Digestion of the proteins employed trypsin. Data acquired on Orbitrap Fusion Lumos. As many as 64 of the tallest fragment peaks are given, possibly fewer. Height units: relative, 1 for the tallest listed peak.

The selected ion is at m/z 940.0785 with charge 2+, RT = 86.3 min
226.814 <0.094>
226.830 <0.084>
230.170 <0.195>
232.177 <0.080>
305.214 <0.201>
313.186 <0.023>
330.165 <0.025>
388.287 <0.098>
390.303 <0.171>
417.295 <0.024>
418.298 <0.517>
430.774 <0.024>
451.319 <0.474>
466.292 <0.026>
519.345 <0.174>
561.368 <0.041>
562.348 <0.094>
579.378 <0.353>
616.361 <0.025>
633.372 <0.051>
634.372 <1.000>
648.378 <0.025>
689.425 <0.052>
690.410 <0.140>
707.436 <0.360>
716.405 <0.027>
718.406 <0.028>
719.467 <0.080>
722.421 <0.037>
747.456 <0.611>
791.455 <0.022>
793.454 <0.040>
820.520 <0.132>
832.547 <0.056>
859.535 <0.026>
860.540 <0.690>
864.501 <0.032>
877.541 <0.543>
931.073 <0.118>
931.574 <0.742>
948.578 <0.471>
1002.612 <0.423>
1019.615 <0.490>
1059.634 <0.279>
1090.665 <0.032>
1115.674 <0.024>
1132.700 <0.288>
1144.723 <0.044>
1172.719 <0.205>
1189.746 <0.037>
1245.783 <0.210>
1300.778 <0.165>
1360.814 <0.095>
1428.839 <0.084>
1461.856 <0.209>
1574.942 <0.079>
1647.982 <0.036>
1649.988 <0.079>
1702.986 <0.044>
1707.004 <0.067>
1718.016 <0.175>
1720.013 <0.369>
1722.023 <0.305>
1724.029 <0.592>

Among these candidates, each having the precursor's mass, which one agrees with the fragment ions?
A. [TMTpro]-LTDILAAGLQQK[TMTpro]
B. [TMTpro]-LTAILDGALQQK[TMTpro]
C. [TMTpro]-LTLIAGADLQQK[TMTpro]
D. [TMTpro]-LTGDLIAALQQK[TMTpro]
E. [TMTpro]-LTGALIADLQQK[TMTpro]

Result: A, [TMTpro]-LTDILAAGLQQK[TMTpro]. Matched ions (b and y): 22 for A, 14 for B, 12 for C, 12 for D and 12 for E.

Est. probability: 99%
Assigned peaks: b3 (634.372) | b6 (931.574) | b5 (860.540) | b4 (747.456) | y5 (877.541) | b1 (418.298) | y7 (1019.615) | y1 (451.319) | y6 (948.578) | b7 (1002.612) | y3 (707.436) | y2 (579.378) | y8 (1132.700) | b8 (1059.634) | y9 (1245.783) | y11 (1461.856) | b9 (1172.719) | intact tag (305.214) | b2 (519.345) | a1 (390.303) | b10 (1300.778) | y3-NH3 (690.410) | y4 (820.520) | precursor-H2O 2+ (931.073) | y10 (1360.814) | y2-NH3 (562.348) | b11 (1428.839) | a5 (832.547) | y3-H2O (689.425) | a9 (1144.723) | y2-H2O (561.368) | y11-H2O 2+ (722.421) | int. TDI (330.165) | b3-H2O (616.361) | y8-NH3 (1115.674) | int. LAAG (313.186)